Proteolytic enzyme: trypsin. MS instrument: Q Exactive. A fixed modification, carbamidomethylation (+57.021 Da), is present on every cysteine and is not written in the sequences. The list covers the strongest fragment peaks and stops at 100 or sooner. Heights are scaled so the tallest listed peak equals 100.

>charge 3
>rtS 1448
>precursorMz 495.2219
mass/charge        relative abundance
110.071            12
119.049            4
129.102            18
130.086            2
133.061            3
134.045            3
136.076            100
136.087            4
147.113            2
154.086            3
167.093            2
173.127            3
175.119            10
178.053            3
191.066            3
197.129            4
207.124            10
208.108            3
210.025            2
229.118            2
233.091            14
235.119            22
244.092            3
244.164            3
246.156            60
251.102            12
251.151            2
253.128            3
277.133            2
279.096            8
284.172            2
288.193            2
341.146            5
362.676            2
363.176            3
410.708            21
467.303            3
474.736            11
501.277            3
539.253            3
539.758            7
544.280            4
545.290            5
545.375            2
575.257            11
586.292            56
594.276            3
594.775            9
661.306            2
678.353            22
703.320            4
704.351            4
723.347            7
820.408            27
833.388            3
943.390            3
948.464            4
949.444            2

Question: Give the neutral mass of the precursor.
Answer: 1482.644 Da, from (m/z − 1.00728) × 3.

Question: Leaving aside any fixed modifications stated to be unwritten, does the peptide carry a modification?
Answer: No, nothing to report.

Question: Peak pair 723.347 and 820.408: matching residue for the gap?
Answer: They sit 97.061 apart, and that matches proline (P) (residue mass 97.053).

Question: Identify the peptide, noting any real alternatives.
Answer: YDQEGAPHPQDAR, high, 99%

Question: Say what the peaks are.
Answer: immonium H at 110.071, immonium Y at 136.076, y1 at 175.119, internal-PH-CO at 207.124, internal-PH at 235.119, internal-DQ at 244.092, y2 at 246.156, a2 at 251.102, b2 at 279.096, internal-PQD at 341.146, internal-HPQ at 363.176, y7(2+) at 410.708, y9(2+) at 474.736, y10(2+) at 539.253, internal-PHPQD at 575.257, y5 at 586.292, y11-H2O(2+) at 594.276, y11-NH3(2+) at 594.775, y6 at 723.347, y7 at 820.408, y9 at 948.464

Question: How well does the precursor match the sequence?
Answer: From the calculated m/z, 495.2235, an error of -3.3 ppm follows.